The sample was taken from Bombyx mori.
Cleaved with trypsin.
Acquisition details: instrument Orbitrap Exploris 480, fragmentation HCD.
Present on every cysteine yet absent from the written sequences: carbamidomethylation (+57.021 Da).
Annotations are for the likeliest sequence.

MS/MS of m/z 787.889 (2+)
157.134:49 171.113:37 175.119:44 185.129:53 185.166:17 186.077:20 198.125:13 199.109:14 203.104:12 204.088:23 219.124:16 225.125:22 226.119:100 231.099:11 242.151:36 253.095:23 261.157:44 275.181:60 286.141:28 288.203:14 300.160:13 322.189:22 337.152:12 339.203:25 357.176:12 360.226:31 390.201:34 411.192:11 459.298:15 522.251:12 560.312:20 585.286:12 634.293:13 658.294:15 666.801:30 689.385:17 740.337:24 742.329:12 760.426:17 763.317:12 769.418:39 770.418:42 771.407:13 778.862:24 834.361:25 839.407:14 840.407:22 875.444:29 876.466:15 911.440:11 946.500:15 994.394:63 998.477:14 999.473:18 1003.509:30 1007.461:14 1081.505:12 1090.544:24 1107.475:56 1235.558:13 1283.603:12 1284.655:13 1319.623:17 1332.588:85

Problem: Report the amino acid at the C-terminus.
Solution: That is lysine (K).

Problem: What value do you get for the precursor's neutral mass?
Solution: 1573.763 Da = 2 × (m/z − 1.00728).

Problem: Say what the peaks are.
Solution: y(2) 261.157, y(3) 360.226, y(4) 459.298, y(6) 689.385, y(7) 760.426, y(8) 875.444, y(9) 946.500, y(10) 1003.509, y(11) 1090.544, y(13) 1319.623, b(2) 185.129, a(2) 157.134

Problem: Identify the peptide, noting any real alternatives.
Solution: ALADNSGAN[Deamidated]ATEVVNK
Confidence in the match: 0.99